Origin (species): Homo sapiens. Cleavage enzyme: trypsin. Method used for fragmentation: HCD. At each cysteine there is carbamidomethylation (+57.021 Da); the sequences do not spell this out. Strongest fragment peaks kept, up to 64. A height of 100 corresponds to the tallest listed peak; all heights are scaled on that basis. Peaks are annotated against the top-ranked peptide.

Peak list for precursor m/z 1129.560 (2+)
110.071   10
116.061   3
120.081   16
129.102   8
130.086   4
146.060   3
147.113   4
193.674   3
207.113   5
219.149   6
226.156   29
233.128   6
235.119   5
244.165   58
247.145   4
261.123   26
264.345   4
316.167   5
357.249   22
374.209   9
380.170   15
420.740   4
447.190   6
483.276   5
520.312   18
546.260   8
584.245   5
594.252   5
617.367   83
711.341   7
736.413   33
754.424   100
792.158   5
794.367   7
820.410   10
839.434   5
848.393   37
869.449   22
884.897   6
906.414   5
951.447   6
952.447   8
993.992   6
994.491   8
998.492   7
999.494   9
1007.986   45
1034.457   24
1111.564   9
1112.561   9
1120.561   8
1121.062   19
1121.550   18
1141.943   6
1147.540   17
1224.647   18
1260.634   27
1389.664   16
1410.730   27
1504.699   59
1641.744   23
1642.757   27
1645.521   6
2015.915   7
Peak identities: 110.071: Imm-H, 120.081: Imm-F, 129.102: y1-H2O, 130.086: y1-NH3, 147.113: y1, 219.149: a2, 226.156: y2-H2O, 233.128: internal PY-CO, 235.119: internal HP, 244.165: y2, 247.145: b2, 261.123: internal PY, 316.167: b3-H2O, 357.249: y3, 374.209: internal PYI, 520.312: y4, 617.367: y5, 711.341: b6, 754.424: y6, 848.393: b7, 869.449: y7, 951.447: b16^2+, 998.492: y8, 1007.986: b17^2+, 1034.457: b9, 1111.564: y9, 1112.561: y9 M+1, 1120.561: precursor-H2O^2+, 1121.062: precursor-NH3^2+, 1147.540: b10, 1224.647: y10, 1260.634: b11, 1389.664: b12, 1410.730: y12, 1504.699: b13, 1641.744: b14, 1642.757: b14 M+1
Peptide call: VFSFTEHGELLEDHPYIPK (99%)
Calculated monoisotopic mass: 2257.1055 Da
Protein match: Disintegrin and metalloproteinase domain-containing protein 30 (ADAM30, Q9UKF2)
Organism: Homo sapiens